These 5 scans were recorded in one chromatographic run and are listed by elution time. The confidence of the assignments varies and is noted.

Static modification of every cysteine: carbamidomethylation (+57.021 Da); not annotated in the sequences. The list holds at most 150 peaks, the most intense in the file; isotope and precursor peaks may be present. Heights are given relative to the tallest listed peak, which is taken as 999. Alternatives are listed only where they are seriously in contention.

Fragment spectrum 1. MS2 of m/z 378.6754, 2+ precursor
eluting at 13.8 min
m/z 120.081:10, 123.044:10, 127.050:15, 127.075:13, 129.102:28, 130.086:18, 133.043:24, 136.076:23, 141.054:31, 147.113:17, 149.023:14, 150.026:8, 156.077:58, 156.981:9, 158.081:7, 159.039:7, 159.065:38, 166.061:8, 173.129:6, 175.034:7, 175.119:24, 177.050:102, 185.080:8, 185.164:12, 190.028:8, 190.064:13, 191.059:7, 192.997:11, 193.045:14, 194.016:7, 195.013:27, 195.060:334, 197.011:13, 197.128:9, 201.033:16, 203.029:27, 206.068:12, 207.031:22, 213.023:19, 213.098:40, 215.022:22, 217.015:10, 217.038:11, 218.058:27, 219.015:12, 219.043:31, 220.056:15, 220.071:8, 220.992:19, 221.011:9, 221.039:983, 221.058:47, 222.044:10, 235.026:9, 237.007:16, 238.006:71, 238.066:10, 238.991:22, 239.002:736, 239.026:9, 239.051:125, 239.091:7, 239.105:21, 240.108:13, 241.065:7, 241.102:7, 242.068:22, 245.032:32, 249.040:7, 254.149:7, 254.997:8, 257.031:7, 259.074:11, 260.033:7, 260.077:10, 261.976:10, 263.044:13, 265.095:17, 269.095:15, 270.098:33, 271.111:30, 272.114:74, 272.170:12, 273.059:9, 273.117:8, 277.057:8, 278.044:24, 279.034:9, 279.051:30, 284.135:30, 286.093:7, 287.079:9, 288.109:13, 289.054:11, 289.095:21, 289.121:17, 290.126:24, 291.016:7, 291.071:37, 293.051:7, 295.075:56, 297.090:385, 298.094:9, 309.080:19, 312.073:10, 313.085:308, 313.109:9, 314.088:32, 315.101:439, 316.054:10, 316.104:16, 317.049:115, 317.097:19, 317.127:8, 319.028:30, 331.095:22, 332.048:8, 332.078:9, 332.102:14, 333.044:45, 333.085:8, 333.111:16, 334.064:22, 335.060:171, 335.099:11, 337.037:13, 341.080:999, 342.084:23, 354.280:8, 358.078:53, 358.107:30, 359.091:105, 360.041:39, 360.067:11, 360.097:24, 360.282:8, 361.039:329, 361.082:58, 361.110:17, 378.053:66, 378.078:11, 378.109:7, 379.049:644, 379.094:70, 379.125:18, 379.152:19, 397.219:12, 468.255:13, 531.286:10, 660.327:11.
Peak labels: -
ID: no confident match

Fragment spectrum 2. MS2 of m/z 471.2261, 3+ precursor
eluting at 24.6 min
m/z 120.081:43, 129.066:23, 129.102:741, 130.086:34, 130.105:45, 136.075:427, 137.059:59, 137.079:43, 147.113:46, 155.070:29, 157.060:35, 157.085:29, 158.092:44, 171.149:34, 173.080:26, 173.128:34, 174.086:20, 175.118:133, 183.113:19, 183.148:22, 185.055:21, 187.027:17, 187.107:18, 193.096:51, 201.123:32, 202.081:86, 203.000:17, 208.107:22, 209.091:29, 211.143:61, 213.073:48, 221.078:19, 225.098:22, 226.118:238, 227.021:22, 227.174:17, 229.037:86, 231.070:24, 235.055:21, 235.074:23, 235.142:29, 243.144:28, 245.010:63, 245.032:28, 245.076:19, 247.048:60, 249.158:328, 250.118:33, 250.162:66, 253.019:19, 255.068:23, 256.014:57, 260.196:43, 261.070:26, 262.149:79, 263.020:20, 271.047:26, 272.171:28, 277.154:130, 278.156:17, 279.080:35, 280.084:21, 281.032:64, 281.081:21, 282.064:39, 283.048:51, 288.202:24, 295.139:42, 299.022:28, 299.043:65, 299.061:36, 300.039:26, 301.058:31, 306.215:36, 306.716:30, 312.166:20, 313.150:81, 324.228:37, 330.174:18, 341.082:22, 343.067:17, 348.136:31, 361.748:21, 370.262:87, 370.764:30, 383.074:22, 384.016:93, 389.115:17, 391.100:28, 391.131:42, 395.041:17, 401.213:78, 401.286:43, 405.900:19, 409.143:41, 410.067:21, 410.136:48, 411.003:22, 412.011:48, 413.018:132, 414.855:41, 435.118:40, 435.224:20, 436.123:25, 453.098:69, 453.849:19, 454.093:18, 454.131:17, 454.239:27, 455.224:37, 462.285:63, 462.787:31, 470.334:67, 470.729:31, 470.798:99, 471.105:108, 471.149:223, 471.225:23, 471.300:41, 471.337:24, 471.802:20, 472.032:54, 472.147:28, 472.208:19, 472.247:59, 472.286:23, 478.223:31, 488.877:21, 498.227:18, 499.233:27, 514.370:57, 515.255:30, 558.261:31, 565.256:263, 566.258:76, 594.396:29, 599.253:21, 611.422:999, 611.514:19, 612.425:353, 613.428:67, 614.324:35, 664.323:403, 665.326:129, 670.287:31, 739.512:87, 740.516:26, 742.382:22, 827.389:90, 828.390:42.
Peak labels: 120.081 Imm-F, 158.092 y1-NH3, 175.118 y1, 401.213 y3, 471.225 precursor+++, 498.227 y4-NH3, 515.255 y4, 599.253 b5, 614.324 y5, 670.287 b6, 742.382 y6
ID: AFHNEAQVNPER, 0.60
Probably mixed in: SNKPIILR (2+), giving 202.081 b2, 288.202 y2, 330.174 b3, 401.286 y3, 514.370 y4, 611.422 y5, 739.512 y6

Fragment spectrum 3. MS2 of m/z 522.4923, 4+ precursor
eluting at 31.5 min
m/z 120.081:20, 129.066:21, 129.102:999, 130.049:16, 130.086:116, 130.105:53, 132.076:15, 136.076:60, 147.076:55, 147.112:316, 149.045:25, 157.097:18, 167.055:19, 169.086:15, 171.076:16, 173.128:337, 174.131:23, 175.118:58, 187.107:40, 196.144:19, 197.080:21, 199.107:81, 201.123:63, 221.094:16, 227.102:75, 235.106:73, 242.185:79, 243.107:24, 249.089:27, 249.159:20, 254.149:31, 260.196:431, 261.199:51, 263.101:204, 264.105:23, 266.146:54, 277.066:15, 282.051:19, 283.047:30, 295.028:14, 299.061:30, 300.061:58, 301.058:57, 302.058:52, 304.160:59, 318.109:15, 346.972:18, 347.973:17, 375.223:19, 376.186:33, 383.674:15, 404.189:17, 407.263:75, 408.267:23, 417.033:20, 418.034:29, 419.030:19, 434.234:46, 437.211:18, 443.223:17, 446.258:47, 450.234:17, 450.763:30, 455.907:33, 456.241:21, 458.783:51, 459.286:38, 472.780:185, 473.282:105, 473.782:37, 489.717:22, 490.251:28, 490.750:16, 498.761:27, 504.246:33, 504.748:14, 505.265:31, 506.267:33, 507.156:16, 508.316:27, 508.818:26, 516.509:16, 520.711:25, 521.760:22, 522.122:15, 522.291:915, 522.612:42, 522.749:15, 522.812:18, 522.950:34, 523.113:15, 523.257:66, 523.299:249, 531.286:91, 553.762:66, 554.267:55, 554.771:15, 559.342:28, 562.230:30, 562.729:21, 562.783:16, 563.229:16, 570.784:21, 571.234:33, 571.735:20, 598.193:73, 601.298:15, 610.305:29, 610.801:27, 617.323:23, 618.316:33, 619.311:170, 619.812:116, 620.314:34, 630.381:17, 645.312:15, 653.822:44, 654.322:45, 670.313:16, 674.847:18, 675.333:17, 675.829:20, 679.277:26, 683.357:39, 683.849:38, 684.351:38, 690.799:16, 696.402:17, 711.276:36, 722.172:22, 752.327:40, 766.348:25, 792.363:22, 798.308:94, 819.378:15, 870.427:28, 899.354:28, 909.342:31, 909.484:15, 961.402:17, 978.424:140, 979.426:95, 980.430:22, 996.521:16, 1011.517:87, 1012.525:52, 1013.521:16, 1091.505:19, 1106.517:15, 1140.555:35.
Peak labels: 120.081 Imm-F, 147.076 a2, 175.118 y1, 266.146 y5++, 434.234 y4, 520.711 b9++, 531.286 y5, 562.230 b10-H2O++, 562.729 b10-H2O++ 13C, 563.229 b10-H2O++ 13C2, 571.234 b10++, 571.735 b10++ 13C, 601.298 y6-NH3, 618.316 y6, 690.799 b13-H2O++, 798.308 b7
ID: SSSDHHFNQTIGSASPSTAR, 0.90
PTMs: none
Probably mixed in: SLKPESGGNHIADLK (3+), giving 147.112 y1, 201.123 b2, 260.196 y2, 375.223 y3, 446.258 y4, 559.342 y5, 696.402 y6, 870.427 b9, 1011.517 y10, 1140.555 y11

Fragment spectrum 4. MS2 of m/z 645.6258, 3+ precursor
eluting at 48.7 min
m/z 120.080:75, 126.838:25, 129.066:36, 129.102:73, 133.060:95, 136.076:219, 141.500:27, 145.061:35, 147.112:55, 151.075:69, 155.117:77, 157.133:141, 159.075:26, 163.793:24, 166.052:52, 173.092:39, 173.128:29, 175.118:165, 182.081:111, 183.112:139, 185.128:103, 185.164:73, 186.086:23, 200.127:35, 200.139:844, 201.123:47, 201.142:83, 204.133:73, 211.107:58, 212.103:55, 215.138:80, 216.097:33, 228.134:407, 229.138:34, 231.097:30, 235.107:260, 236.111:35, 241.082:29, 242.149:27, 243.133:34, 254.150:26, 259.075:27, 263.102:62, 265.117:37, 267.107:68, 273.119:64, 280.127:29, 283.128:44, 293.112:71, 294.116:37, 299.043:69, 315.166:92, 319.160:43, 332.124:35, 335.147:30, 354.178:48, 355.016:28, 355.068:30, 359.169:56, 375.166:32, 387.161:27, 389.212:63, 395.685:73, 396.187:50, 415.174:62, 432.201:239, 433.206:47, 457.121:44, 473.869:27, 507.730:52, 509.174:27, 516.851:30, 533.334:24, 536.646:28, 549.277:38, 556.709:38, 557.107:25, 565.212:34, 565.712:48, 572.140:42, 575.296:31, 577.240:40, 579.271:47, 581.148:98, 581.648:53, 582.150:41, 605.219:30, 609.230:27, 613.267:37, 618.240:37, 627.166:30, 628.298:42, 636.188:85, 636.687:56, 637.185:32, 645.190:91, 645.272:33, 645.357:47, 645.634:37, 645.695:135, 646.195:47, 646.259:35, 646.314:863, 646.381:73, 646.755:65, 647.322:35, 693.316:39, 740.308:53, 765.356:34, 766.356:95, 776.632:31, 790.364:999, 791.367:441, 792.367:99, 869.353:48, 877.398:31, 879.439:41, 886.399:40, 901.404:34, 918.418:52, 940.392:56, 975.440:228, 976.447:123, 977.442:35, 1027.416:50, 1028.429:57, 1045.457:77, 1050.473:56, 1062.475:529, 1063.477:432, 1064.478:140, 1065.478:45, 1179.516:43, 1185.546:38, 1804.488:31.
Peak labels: -
ID: no reliable match

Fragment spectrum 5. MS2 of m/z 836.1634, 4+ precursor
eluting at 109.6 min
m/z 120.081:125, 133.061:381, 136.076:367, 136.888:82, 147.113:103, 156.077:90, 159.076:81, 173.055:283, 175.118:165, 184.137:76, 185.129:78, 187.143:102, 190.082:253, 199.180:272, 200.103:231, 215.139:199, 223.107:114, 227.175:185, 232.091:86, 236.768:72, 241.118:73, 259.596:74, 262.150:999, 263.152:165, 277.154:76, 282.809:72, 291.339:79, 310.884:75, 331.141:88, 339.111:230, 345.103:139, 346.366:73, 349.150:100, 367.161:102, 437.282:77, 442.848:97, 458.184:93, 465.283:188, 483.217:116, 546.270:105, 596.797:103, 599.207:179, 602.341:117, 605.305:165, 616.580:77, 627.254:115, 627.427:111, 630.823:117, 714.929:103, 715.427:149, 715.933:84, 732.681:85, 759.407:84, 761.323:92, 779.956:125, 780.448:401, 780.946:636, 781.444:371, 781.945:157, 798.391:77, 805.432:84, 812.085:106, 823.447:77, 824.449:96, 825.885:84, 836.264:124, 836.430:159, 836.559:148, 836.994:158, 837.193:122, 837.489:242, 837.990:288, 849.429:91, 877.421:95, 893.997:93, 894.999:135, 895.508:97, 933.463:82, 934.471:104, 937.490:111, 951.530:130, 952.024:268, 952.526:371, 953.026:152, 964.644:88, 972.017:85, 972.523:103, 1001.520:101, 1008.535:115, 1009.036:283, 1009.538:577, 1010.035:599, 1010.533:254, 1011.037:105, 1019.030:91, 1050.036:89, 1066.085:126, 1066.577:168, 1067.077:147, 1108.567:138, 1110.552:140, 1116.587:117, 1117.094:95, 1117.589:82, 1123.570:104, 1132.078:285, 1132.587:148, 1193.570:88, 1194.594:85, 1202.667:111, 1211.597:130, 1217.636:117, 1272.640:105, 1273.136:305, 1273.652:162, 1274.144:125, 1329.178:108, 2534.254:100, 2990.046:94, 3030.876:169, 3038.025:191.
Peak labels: -
ID: no peptide assigned

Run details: The sample analysed here came from Homo sapiens. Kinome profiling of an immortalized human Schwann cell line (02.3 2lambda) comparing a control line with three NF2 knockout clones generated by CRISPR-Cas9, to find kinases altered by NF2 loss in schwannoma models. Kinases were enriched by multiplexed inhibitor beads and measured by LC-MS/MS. The sample: strain: hTERT ipn02.3 2lambda Schwann cell line; material: cultured Schwann cells; genotype: NF2 knockout; clone: NF2 knockout clone 3; medium: DMEM with 10% fetal bovine serum; extract: multiplexed kinase inhibitor bead (MIB) enrichment. Digested with trypsin. Instrument: Q Exactive HF (fragmentation by HCD).